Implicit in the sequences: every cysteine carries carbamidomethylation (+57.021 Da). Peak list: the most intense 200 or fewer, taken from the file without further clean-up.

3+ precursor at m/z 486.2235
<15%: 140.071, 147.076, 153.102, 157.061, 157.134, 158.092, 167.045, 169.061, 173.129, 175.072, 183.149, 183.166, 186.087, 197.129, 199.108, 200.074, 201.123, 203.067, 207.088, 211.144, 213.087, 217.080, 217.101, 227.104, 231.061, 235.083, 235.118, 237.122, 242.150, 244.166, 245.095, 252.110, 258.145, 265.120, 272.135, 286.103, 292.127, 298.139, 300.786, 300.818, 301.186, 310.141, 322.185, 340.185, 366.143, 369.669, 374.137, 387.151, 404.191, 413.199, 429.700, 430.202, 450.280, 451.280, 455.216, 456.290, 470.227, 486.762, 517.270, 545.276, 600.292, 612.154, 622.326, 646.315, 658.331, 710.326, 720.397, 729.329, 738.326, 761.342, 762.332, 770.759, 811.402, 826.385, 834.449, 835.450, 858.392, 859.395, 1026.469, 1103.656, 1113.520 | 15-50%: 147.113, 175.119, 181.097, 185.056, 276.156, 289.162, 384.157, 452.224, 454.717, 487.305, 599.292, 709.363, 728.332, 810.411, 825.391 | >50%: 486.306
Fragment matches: 147.113: y1, 203.067: a2, 231.061: b2, 450.280: y3, 451.280: y3 M+1, 470.227: y8^2, 622.326: y5, 709.363: y6, 810.411: y7, 1026.469: y9, 1113.520: y10
Sequences that fit:
  DDISSETSGDFRK | 90%
Formula: C59H93N17O26; Calculated mass: 1455.6478 Da; Error: +0.6 ppm; Explained intensity: 11%; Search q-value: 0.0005; Source protein: Annexin A3 (Anxa3, P14669); Protein positions: 143-155; Precursor neutral mass: 1455.649 Da
Likely co-fragmented peptide: M[Oxidation]PEFYNR [z=2] - 175.119: y1, 245.095: b2, 289.162: y2, 374.137: b3, 452.224: y3, 599.292: y4, 728.332: y5, 825.391: y6

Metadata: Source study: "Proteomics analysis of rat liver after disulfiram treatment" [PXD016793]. Taxonomy: Rattus norvegicus. Conditions of this sample: strain: Sprague-Dawley; material: liver; treatment: none (standard diet alone); dose: 0 mg/kg body weight; medium: standard diet; time: 12 weeks. For digestion, trypsin was used. Fragment spectra were generated by HCD and measured on Q Exactive.